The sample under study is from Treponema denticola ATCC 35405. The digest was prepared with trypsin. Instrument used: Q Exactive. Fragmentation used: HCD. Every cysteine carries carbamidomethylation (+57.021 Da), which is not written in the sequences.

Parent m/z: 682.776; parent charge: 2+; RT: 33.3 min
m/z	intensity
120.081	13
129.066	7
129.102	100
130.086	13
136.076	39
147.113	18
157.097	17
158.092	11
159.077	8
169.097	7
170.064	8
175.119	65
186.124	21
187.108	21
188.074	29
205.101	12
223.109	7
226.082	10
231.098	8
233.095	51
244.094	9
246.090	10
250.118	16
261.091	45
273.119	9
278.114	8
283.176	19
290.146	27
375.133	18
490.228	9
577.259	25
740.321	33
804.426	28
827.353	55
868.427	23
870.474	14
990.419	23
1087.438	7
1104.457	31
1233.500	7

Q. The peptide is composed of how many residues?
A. Length: 11 residues.

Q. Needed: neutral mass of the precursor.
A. It is 1363.537 Da, since (m/z − 1.00728) × 2 gives that value.

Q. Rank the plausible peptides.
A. {"MENYSYSAEDR": "99%"}

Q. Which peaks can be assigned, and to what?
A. [(136.08, "imm(Y)"), (158.09, "y1-17"), (159.08, "int SA"), (175.12, "y1"), (226.08, "int EN-18"), (233.10, "a2"), (244.09, "int EN"), (250.12, "int NY-28"), (261.09, "b2"), (273.12, "y2-17"), (278.11, "int NY"), (290.15, "y2"), (375.13, "b3"), (490.23, "y4"), (577.26, "y5"), (740.32, "y6"), (827.35, "y7"), (990.42, "y8"), (1087.44, "y9-17"), (1104.46, "y9"), (1233.50, "y10")]

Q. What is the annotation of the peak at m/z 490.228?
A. The signal at m/z 490.228 is annotated y4: the last 4 residues (AEDR), charge 1+.

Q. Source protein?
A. CDP-alcohol phosphatidyltransferase family protein (TDE_0021, Q73RR4), residues 1 to 11.

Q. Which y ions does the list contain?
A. y1, y2, y4, y5, y6, y7, y8, y9 and y10.